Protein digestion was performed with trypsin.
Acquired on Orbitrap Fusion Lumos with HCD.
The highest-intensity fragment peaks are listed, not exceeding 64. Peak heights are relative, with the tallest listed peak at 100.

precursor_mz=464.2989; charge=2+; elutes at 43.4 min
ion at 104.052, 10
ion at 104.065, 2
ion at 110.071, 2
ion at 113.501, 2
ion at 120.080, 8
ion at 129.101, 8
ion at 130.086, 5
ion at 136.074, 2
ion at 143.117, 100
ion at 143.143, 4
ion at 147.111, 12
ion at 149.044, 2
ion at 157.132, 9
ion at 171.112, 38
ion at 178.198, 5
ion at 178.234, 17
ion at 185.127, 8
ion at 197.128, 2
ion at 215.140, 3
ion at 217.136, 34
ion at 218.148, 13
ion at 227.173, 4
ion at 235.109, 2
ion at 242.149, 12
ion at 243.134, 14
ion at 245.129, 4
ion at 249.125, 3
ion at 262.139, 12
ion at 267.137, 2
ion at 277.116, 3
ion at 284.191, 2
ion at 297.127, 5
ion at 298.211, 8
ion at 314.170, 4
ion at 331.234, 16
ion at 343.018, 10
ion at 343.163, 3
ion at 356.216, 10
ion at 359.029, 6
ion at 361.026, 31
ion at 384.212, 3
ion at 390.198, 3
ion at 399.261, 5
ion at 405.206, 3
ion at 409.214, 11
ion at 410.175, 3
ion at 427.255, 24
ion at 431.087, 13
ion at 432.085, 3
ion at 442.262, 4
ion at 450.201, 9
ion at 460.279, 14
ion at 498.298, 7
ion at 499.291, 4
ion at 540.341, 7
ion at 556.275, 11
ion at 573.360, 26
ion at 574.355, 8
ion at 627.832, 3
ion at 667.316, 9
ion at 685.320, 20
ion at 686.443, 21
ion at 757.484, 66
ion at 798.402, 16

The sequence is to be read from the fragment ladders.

The 2+ precursor ion, m/z 464.2989, has neutral mass 926.583 Da.

y fragments, read from the C-terminus, starting with one water and one proton (19.018):
y1 147.111: +128.093 = K
y2 218.148: +71.037 = A
y3 331.234: +113.086 = L/I
y4 460.279: +129.045 = E
y5 573.360: +113.081 = L/I
y6 686.443: +113.083 = L/I
y7 757.484: +71.041 = A
Subtract the last y ion from the whole peptide (MH+): 170.11 = possibly A + V, or G + L/I (order not shown)

Starting from a proton (1.007), the b series reads from the N-terminus:
b2 171.112: +170.105 = possibly A + V, or G + L/I (order not shown)
b3 242.149: +71.037 = A

What the steps support is <gap 170.105>ALLELAK; they leave the rest open. Any L could be I.

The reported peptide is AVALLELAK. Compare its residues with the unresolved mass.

AV accounts for the 170.105 gap (calc. 170.106).
Calculated mass 926.580 Da; observed 926.583 Da.

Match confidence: near certain
Peak annotations: 147.111 (y1 +K) | 218.148 (y2 +A) | 331.234 (y3 +L) | 460.279 (y4 +E) | 573.360 (y5 +L) | 686.443 (y6 +L) | 757.484 (y7 +A) | 171.112 (b2 +AV) | 242.149 (b3 +A) | 129.101 (y1-H2O) | 130.086 (y1-NH3) | 442.262 (y4-H2O) | 143.117 (a2) | 157.132 (internal AL-CO) | 185.127 (internal AL) | 215.140 (internal LE-CO) | 227.173 (internal LL) | 243.134 (internal LE) | 298.211 (internal ALL) | 314.170 (internal ELA) | 356.216 (internal LLE) | 427.255 (internal ALLE)